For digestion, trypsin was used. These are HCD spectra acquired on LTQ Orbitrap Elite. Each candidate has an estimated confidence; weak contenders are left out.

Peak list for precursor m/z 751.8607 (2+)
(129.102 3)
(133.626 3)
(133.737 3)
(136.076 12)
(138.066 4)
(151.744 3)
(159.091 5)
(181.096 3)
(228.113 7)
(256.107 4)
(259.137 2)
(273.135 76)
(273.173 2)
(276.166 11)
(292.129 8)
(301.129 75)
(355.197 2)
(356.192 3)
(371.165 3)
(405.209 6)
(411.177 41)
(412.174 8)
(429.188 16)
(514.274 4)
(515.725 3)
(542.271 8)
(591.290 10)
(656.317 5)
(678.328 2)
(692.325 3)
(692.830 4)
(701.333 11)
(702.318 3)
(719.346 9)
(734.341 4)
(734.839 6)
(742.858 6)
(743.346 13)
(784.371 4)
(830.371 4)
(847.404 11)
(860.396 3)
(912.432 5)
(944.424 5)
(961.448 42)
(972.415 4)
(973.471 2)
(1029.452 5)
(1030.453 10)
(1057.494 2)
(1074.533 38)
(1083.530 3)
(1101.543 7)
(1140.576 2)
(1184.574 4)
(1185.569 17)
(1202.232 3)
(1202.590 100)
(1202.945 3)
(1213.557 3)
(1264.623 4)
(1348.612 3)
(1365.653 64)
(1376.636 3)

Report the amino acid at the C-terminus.
T, that is, threonine.

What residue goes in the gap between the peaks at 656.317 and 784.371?
The separation is 128.054, consistent with glutamine (Q) at residue mass 128.059.

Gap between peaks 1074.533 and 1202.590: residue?
gap=128.057; residue=glutamine (Q); residue mass=128.059

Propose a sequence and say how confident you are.
  HYQINQQWERT [very high]

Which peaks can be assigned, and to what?
Imm-Y 136.076, Imm-W 159.091, y2-17 259.137, a2 273.135, y2 276.166, int(YQ) 292.129, b2 301.129, int(QIN) 356.192, int(NQQ) 371.165, y3 405.209, b3-18 411.177, b3 429.188, a4 514.274, b4 542.271, y4 591.290, b5 656.317, b10(2+) 692.325, b10(2+)+i 692.830, y5-18 701.333, y5-17 702.318, y5 719.346, precursor-18(2+) 742.858, precursor-17(2+) 743.346, b6 784.371, y6-17 830.371, y6 847.404, b7 912.432, y7-17 944.424, y7 961.448, y8 1074.533, y9-18 1184.574, y9-17 1185.569, y9 1202.590, y10 1365.653

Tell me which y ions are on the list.
y2, y3, y4, y5, y6, y7, y8, y9 and y10.